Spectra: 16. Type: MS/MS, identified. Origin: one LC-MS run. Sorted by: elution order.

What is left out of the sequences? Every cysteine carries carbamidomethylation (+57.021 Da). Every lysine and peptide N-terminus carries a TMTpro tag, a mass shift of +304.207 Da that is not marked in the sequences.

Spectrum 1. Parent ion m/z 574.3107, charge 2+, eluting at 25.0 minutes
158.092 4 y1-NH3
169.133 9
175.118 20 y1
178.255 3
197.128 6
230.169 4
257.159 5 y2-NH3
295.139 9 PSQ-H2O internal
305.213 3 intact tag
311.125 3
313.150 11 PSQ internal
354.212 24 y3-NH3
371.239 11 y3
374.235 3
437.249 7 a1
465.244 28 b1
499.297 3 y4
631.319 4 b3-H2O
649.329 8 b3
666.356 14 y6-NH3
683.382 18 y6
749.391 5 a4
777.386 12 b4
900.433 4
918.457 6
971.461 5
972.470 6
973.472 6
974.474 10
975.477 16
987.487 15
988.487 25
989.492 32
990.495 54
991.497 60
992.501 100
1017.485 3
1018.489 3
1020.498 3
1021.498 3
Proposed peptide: CPSQPVR (prob. 0.95)

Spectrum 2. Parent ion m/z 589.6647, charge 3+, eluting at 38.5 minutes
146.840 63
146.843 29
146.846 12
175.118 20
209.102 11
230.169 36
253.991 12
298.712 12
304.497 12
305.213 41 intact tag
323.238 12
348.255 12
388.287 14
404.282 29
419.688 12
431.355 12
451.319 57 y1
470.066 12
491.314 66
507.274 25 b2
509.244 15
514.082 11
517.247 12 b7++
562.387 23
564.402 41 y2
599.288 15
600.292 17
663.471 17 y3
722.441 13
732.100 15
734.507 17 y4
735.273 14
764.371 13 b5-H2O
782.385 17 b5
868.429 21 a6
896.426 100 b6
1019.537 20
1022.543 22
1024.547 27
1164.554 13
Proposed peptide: SDTSSNHAVLK (prob. 0.99)

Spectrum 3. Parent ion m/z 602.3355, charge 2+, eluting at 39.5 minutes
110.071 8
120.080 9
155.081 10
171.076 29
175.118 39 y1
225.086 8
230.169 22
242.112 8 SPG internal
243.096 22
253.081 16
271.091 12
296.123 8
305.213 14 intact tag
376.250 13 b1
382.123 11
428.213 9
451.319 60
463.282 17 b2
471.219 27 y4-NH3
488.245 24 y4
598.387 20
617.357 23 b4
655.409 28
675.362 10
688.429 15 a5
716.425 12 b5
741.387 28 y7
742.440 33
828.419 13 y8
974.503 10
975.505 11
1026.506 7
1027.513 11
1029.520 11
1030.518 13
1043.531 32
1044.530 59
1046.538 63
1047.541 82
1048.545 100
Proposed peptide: ASPGVPSER (prob. 0.99)

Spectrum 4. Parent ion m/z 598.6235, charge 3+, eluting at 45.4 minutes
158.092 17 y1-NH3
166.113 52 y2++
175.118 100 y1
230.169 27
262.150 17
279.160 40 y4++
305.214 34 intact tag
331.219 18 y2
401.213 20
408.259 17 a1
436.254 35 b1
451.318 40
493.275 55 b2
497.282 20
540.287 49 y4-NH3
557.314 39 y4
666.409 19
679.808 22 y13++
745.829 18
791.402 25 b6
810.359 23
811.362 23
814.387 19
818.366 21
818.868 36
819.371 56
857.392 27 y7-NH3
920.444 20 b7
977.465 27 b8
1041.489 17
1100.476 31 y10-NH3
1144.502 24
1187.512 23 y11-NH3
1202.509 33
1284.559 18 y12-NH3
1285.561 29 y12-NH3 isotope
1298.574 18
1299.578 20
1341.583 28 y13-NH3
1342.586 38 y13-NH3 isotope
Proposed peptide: MGPSGGEGMEPERR (prob. 0.99)

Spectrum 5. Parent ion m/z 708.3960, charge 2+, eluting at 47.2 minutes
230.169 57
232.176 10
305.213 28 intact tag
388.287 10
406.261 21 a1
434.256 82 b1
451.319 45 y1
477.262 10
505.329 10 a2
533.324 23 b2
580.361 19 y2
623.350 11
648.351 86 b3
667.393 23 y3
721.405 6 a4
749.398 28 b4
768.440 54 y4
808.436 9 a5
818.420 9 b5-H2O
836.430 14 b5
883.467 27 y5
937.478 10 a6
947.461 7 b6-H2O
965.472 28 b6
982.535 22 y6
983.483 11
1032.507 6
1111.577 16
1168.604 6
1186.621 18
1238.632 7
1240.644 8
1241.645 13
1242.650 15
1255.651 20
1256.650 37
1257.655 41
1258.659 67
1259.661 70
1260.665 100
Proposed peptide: EVDTSEK (prob. 0.99)

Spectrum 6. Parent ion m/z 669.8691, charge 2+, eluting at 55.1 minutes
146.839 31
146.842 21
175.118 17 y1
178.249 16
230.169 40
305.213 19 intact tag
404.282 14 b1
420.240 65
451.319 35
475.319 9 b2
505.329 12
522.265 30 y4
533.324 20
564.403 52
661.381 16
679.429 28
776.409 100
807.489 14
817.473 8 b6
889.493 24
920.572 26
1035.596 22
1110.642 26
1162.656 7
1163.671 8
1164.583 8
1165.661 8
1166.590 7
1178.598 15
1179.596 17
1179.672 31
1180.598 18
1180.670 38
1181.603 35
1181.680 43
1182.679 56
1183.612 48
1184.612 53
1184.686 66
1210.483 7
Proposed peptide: VAVGADAFER (prob. 0.90)

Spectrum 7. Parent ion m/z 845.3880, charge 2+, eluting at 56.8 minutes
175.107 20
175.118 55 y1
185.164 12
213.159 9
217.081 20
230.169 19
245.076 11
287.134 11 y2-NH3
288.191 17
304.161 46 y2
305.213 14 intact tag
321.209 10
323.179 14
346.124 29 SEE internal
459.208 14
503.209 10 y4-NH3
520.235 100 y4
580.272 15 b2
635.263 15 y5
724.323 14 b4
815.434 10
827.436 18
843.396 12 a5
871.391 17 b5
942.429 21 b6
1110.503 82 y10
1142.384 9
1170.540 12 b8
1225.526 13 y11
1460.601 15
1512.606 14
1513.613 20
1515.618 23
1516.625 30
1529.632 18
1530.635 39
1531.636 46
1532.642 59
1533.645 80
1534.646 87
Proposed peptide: CDSGFALDSEER (prob. 0.99)

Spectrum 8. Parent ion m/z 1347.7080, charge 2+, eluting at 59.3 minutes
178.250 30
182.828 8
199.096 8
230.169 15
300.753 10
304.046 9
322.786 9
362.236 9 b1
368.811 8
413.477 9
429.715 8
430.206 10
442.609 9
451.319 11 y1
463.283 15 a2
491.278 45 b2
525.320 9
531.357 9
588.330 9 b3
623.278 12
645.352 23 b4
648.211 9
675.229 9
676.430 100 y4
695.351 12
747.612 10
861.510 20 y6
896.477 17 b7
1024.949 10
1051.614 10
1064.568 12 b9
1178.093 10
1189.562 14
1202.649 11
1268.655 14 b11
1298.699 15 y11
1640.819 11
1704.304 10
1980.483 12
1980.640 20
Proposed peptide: GEPGPPGPAGFAGPPGADGQPGAK (prob. 0.90)

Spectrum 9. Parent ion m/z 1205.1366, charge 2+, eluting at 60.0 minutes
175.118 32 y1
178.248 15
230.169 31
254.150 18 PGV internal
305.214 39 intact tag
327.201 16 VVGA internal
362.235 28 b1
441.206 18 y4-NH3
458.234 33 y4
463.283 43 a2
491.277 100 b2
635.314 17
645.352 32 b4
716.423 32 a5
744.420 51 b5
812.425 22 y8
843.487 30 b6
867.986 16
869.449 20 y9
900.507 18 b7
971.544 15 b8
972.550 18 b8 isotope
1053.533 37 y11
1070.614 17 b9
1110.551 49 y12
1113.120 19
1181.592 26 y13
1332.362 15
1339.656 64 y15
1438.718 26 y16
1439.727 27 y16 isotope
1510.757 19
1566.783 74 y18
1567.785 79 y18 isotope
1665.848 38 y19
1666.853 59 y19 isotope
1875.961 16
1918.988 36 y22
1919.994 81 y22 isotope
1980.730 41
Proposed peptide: GEPGVVGAVGTAGPSGPSGLPGER (prob. 0.99)

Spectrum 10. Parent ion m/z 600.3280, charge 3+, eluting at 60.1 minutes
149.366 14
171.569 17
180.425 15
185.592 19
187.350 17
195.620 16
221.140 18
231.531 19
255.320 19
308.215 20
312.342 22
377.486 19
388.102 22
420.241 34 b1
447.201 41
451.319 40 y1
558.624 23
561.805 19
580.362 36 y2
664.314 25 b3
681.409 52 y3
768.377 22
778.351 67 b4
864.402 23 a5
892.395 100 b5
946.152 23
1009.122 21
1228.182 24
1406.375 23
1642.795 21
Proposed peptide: DEDNNLLTEK (prob. 0.99)

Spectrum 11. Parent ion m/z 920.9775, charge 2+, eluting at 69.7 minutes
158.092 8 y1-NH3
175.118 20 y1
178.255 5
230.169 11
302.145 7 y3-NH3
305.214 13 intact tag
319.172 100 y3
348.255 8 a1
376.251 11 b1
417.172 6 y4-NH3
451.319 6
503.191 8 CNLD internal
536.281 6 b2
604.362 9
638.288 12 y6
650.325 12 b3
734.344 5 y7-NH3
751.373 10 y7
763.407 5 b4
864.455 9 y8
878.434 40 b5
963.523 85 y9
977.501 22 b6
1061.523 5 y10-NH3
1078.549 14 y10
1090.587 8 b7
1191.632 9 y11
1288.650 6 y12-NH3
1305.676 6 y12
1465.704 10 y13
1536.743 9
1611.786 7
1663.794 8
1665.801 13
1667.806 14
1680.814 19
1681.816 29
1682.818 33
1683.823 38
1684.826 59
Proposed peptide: ACNLDVILGFDGSR (prob. 0.99)

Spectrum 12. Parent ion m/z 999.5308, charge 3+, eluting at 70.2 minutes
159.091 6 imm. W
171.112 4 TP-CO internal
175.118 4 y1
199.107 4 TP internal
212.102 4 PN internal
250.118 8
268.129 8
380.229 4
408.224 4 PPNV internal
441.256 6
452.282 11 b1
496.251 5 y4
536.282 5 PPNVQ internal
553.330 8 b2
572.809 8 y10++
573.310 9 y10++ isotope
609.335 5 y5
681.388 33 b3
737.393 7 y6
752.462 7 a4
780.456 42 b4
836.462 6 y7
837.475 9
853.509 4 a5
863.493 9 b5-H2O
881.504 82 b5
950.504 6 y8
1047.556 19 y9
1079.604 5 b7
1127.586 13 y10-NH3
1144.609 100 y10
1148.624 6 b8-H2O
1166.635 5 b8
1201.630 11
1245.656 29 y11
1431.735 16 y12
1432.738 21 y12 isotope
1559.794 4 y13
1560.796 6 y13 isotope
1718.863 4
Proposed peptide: FTQVTPTSLSAQWTPPNVQLTGYR (prob. 0.99)

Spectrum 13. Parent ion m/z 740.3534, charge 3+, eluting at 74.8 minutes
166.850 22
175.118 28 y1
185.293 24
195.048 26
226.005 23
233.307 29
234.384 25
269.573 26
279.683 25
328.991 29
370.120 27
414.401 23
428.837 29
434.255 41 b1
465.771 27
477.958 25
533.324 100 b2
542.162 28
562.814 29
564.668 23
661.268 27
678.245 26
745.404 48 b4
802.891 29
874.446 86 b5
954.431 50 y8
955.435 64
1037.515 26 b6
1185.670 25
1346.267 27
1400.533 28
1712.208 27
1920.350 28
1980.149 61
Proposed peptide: EVPDEYEVGSFMEEVR (prob. 0.90)

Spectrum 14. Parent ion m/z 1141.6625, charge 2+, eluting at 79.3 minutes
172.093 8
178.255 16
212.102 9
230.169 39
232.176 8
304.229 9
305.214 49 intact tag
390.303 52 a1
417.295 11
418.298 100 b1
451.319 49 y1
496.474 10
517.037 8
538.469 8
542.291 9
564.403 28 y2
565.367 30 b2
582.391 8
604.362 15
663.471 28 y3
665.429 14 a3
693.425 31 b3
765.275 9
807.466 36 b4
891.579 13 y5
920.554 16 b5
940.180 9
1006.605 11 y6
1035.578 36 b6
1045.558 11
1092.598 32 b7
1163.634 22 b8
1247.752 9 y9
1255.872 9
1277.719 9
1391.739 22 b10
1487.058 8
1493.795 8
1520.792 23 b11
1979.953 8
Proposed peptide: IFQNLDGALDEVVLK (prob. 0.99)

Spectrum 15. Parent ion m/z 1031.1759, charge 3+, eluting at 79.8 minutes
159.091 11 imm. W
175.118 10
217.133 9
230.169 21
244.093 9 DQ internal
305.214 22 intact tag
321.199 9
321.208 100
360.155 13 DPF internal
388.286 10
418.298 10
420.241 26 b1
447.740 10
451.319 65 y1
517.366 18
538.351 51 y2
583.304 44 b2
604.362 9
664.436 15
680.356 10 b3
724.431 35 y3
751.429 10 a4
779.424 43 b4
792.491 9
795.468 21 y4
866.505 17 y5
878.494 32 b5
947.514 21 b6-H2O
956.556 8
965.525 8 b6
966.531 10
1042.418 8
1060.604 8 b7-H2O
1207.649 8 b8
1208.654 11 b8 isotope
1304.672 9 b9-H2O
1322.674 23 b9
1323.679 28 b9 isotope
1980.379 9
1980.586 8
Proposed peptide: DYPVVSIEDPFDQDDWAAWSK (prob. 0.99)

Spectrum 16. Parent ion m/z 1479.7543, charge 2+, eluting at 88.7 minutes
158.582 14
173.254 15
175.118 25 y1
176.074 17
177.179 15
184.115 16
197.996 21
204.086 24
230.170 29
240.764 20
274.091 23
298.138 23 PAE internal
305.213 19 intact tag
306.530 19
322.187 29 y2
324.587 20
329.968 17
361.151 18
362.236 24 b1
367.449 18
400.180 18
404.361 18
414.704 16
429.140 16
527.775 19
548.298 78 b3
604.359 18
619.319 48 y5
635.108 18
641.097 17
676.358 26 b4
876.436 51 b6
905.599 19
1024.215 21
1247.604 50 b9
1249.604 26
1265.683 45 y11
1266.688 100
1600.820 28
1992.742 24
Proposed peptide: GADQAELEEIAFDSSLVFIPAEFR (prob. 0.90)

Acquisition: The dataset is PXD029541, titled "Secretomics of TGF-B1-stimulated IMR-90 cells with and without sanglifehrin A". Sample origin: Homo sapiens. Recorded for this sample: strain: IMR-90; material: lung fibroblast culture supernatant (secretome); method: TMT multiplexed, Orbitrap Fusion Lumos; extract: tryptic peptides. The proteins were cleaved with trypsin.